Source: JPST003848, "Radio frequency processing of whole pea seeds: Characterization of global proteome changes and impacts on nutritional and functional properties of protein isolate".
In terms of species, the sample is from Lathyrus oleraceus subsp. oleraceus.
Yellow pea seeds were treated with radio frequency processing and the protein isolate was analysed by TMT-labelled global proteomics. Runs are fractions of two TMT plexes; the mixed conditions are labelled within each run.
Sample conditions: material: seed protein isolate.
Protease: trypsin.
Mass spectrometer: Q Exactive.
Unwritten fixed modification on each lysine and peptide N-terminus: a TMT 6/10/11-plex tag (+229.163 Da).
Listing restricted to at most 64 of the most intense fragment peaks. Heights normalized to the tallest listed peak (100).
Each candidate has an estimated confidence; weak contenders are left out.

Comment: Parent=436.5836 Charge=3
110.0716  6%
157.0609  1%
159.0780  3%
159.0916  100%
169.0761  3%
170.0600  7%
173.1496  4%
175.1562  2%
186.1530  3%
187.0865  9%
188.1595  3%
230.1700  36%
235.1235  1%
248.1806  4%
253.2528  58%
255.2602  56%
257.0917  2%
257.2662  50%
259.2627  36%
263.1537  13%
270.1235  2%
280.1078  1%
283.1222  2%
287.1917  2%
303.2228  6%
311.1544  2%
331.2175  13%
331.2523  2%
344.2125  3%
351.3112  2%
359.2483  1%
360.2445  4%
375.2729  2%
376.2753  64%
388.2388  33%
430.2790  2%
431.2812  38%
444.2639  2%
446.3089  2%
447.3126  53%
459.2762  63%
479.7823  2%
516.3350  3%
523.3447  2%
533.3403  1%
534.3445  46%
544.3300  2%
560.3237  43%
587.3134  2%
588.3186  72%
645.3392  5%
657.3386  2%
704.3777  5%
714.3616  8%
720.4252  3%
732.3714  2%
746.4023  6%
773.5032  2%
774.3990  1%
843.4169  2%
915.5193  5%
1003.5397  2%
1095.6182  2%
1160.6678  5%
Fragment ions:
ion	m/z
int(SA)	159.0780
immonium W	159.0916
whole tag	230.1700
a1	303.2228
b1	331.2175
y1-17	359.2483
a2	360.2445
y1	376.2753
b2	388.2388
a3	431.2812
y2	447.3126
b3	459.2762
y3-18	516.3350
y3	534.3445
a4	560.3237
b4	588.3186
y4	720.4252
a5	746.4023
b5	774.3990
b6-18	843.4169
Peptide: TGAEWSAK
Est. probability: 99%
Modified residues: only the fixed ones; Molecular formula: C53[13C]8H96N12[15N]2O17; Theoretical neutral mass: 1306.7287 Da; Precursor error: +0.2 ppm; Explained intensity: 64%; Bonds covered: 7 of 7; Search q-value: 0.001; Protein match: 60S acidic ribosomal protein P3 (KIW84_071542, A0A9D4ZW65); Residues: 145-152; Taxon: Pisum sativum; Residues the ladder does not order: none